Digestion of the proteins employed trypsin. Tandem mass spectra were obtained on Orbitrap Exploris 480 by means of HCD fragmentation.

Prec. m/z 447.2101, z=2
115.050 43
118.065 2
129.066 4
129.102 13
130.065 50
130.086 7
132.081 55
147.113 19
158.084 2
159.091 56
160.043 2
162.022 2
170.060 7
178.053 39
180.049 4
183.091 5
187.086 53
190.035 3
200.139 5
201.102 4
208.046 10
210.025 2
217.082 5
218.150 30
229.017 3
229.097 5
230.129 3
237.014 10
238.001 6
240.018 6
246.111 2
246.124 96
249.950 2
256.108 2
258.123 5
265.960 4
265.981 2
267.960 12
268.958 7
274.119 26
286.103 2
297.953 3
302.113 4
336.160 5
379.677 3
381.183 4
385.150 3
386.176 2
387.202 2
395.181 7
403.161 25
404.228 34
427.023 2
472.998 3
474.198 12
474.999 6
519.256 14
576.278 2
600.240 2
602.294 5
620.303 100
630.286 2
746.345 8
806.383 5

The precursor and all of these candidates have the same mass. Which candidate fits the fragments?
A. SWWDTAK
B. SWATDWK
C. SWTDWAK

Candidate C.

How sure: secure, 99%
Marked peaks: y1-H2O = 129.102, y1-NH3 = 130.086, y1 = 147.113, imm W = 159.091, y2-H2O = 200.139, int(TD) = 217.082, y2 = 218.150, int(WA-CO) = 230.129, a2 = 246.124, b2-H2O = 256.108, int(WA) = 258.123, b2 = 274.119, int(DW) = 302.113, int(WTD-H2O) = 385.150, y3-NH3 = 387.202, y6-NH3++ = 395.181, int(WTD) = 403.161, y3 = 404.228, int(TDWA) = 474.198, y4 = 519.256, y5-H2O = 602.294, y5 = 620.303, y6 = 806.383